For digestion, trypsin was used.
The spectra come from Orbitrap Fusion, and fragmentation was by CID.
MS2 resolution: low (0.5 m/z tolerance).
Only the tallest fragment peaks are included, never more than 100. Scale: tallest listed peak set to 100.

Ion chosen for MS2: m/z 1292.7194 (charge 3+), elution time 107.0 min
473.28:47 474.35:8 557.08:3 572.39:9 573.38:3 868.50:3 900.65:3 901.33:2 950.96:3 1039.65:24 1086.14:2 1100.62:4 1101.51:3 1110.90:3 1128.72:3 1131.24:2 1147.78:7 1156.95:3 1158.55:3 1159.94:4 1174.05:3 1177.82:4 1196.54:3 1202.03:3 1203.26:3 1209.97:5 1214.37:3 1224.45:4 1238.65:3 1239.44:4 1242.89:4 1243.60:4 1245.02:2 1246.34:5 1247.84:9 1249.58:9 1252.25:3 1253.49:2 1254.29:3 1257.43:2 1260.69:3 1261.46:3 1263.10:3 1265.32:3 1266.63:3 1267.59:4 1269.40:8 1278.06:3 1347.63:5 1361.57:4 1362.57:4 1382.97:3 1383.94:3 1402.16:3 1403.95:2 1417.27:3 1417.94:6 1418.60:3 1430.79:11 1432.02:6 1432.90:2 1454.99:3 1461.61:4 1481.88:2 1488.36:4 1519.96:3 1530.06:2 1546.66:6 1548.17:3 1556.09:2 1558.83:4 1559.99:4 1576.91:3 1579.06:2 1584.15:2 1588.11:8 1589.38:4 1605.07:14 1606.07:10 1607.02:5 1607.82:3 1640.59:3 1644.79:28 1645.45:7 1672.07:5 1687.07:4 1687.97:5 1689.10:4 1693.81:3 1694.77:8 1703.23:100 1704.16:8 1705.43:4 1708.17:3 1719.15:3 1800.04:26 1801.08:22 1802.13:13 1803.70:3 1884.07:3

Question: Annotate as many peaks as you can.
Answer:
* 473.28 = y2
* 474.35 = y2+i
* 572.39 = y3
* 573.38 = y3+i
* 1100.62 = b7
* 1101.51 = b7+i
* 1147.78 = b17^2
* 1159.94 = y18^2
* 1383.94 = y10
* 1417.27 = b22^2
* 1430.79 = b10
* 1454.99 = y11
* 1558.83 = b11
* 1559.99 = b11+i
* 1644.79 = y26^2
* 1800.04 = b13
* 1801.08 = b13+i

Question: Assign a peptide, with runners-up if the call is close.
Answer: (tmt)-VMQQQQQTTQQQLPQK(ac)VQAQVIQETIVPK(tmt) [99%]

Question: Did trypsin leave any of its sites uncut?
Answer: There are none.